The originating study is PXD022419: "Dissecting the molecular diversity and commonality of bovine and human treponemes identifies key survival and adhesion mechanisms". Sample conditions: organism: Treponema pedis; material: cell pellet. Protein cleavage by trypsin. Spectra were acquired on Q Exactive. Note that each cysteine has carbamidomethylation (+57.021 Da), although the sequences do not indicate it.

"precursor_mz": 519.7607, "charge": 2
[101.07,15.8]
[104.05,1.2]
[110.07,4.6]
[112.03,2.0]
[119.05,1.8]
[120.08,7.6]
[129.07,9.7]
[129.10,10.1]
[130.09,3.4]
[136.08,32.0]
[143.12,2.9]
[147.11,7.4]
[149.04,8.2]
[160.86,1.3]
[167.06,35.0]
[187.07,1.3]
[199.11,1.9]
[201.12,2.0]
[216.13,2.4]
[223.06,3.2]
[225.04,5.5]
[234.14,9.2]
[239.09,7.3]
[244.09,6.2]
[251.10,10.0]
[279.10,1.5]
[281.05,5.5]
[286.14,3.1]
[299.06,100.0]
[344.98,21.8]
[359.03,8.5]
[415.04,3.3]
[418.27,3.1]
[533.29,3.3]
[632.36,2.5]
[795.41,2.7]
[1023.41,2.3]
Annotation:
101.07	a2
129.07	b2
129.10	y1-H2O
130.09	y1-NH3
136.08	Imm-Y
147.11	y1
216.13	y2-H2O
234.14	y2
244.09	b3
286.14	VDA internal
418.27	y4
533.29	y5
632.36	y6
Candidates, best first:
1. GADYVDALSK | 99%
Modified residues: none
Calculated mass: 1037.5029 Da
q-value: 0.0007
From protein: P-type Zn(2+) transporter (cadA, S5ZWR5)
Neutral mass: 1037.507 Da
Order taken from the database: G1-A2, A7-L8